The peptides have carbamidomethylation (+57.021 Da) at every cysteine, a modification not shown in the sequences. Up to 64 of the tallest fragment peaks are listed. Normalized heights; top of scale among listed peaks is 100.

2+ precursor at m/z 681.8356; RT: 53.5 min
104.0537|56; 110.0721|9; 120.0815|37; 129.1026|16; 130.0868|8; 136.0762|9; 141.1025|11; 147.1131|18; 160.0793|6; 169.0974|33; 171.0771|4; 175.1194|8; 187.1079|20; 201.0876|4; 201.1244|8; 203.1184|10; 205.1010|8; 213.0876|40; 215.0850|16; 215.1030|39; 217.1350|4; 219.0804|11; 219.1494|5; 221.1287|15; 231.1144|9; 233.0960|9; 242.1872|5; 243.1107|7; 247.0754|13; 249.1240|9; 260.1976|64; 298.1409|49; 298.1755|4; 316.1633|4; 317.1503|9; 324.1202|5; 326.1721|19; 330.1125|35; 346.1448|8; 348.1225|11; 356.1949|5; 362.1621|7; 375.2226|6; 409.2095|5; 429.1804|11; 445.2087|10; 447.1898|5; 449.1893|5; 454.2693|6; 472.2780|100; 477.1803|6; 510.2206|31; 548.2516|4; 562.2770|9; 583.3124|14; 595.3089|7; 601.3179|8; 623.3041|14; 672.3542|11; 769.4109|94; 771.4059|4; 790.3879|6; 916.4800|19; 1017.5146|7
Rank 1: VDMTFPAEPDIK [confident]
PTMs: none | Precursor error: +2.2 ppm | Explained intensity: 86% | Stretches of unproven order: V1-D2
Fragment matches: 472.2780: y4, 769.4109: y7, 260.1976: y2, 104.0537: immonium M, 298.1409: internal PAE, 213.0876: internal PD, 215.1030: b2, 120.0815: immonium F, 330.1125: internal DMT-H2O, 169.0974: internal PA, 510.2206: internal PAEPD, 187.1079: a2, 916.4800: y8, 326.1721: internal PDI, 147.1131: y1, 129.1026: y1-H2O, 215.0850: internal MT-H2O, 221.1287: internal TF-CO, 623.3041: y11-H2O 2+, 583.3124: y5-H2O, 247.0754: internal DM, 141.1025: internal PA-CO, 429.1804: b4-H2O, 672.3542: y6, 219.0804: internal DM-CO, 348.1225: internal DMT, 445.2087: internal FPAE, 231.1144: internal TF-H2O, 233.0960: internal MT, 249.1240: internal TF, 130.0868: y1-NH3, 346.1448: b3, 601.3179: y5, 205.1010: internal MT-CO, 1017.5146: y9, 375.2226: y3, 454.2693: y4-H2O, 447.1898: b4, 242.1872: y2-H2O, 201.0876: internal AE, 316.1633: internal FPA

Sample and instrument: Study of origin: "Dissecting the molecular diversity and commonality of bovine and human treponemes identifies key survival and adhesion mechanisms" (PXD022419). The sample: material: cell pellet. Cleaved with trypsin. Acquisition was done on Q Exactive.